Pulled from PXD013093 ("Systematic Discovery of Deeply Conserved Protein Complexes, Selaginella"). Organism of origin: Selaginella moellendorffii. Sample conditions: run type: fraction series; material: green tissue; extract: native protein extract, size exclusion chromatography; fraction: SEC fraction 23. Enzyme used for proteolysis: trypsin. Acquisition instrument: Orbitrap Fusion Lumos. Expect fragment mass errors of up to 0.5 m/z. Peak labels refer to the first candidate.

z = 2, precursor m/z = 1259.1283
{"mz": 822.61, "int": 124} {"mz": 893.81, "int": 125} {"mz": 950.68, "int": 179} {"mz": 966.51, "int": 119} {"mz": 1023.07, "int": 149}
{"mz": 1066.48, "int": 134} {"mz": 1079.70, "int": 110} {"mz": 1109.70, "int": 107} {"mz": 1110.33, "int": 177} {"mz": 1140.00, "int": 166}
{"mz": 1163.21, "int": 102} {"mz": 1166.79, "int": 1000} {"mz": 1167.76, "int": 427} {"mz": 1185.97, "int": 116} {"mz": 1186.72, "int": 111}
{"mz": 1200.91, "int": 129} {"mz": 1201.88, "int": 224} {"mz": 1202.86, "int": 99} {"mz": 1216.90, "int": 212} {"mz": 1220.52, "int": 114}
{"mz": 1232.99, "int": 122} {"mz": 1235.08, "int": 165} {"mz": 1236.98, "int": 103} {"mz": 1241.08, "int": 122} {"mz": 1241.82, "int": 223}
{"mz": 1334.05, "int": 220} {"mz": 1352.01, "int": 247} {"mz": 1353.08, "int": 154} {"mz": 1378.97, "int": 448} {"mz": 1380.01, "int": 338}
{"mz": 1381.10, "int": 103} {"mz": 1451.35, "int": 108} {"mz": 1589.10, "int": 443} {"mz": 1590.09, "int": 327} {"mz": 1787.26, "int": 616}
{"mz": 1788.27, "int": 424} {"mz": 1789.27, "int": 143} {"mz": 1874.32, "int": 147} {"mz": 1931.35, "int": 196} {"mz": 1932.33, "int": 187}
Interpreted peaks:
y7: 822.61
y8: 893.81
y9: 950.68
y21^2: 1066.48
y10: 1079.70
b12: 1140.00
y11: 1166.79
y11 13C: 1167.76
y24^2: 1201.88
b14-18: 1334.05
b14: 1352.01
b14 13C: 1353.08
y13: 1378.97
y13 13C: 1380.01
y15: 1589.10
y15 13C: 1590.09
y17: 1787.26
y17 13C: 1788.27
y18: 1874.32
y19: 1931.35
y19 13C: 1932.33
First choice: DAISSLGSPTPILVSEGANTM(ox)DIGR
Estimated confidence: firm
Elemental formula: C105H177N29O40S
Calculated mass: 2516.2428 Da
Precursor error: -0.3 ppm
Cleavages seen: 12 of 24
From protein: 2-hydroxyacyl-CoA lyase (SELMODRAFT_178690, D8SCU7)
Protein positions: 376-400
Organism: Selaginella moellendorffii
Neutral mass: 2516.242 Da
Stretches of unproven order: A2-S4, S5-L6, P9-T10, P11-I12, L13-V14, N19-R25